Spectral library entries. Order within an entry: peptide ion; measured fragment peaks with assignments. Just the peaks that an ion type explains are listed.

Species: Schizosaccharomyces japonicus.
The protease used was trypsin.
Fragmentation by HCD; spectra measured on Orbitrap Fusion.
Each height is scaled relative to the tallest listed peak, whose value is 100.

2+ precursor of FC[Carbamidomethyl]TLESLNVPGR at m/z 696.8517
308.109 (25) [b2]
329.193 (55) [y3]
409.154 (25) [b3]
542.306 (37) [y5]
655.398 (30) [y6]
742.425 (97) [y7]
871.458 (74) [y8]
984.551 (53) [y9]
1085.598 (100) [y10]
Confidence: 0.99